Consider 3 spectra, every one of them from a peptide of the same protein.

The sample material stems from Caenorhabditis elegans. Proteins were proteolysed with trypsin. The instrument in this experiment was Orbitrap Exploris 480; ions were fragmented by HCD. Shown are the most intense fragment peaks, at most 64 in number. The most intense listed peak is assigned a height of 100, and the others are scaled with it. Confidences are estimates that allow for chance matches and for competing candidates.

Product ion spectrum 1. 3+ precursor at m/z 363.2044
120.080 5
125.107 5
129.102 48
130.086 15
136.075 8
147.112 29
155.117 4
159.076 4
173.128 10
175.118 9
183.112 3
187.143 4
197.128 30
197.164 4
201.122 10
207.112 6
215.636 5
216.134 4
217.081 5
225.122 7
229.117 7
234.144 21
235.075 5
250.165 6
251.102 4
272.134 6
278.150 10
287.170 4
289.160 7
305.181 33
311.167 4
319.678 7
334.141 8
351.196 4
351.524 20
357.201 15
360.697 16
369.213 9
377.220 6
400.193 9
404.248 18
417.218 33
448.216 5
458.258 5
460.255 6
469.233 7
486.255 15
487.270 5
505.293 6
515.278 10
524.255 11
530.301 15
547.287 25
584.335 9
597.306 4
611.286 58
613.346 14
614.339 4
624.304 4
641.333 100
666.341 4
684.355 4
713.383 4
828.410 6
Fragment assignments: y1 +K (147.112), y2 +S (234.144), y3 +A (305.181), y4 +V (404.248), y5 +T (505.293), b4 (486.255), b6 +PT (684.355), y1-H2O (129.102), y1-NH3 (130.086), y2-H2O (216.134), y3-H2O (287.170), y6-H2O (584.335), y7-H2O (713.383), y8-H2O (828.410), b4-NH3 (469.233), b6-H2O (666.341), a4 (458.258), precursor-H2O+++ (357.201), internal PTVA (369.213)
What it could be:
1) KLDEPTVASK [very high]

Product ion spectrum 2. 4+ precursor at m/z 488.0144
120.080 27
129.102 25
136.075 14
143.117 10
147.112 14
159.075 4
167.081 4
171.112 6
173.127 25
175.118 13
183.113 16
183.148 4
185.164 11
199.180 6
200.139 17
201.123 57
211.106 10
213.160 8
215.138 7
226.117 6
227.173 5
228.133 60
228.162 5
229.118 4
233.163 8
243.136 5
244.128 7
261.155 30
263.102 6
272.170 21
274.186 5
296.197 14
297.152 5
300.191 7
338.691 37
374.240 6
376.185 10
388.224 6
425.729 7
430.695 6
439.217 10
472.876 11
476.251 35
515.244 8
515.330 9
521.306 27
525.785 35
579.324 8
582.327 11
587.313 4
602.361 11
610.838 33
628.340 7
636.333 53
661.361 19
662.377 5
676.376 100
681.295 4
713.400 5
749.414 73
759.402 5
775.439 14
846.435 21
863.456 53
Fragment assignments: y1 +R (175.118), y7++ (425.729), y8++ +T (476.251), y9++ +V (525.785), y10++ +L (582.327), y11++ +G (610.838), y12++ +T (661.361), b2 +AK (200.139), b5 +DAE (515.244), b2-NH3 (183.113), b3-H2O (297.152), F immonium (120.080)
What it could be:
1) AKDAEITGLVTGLDSFRR [very high]

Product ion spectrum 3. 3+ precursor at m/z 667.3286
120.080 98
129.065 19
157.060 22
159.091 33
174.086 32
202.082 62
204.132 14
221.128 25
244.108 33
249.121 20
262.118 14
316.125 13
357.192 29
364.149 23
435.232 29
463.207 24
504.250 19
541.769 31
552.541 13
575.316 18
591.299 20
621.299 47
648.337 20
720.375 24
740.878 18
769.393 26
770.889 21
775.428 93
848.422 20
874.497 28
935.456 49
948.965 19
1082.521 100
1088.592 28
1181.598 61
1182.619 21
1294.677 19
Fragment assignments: y3 +C[Carbamidomethyl]KK (435.232), y5 +AD (621.299), y6 +V (720.375), y8 +NT (935.456), y9 +F (1082.521), y9++ (541.769), y10 +V (1181.598), y10++ (591.299), y11 +L (1294.677), y12++ +W (740.878), y13++ +G (769.393), b2 +NS (202.082), b3 +N (316.125), a2 (174.086), internal GW (244.108), internal NF (262.118), internal GWL (357.192), F immonium (120.080), W immonium (159.091)
What it could be:
1) NSNFGWLVFNTVADC[Carbamidomethyl]KK [very high]

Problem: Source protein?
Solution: Nucleolin homolog 1 (nucl-1, O45181).

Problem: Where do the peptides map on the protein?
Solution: KLDEPTVASK (521-530), AKDAEITGLVTGLDSFRR (564-581), NSNFGWLVFNTVADCKK (584-600).

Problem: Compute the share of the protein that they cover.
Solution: 45 of the 798 residues, or 6%.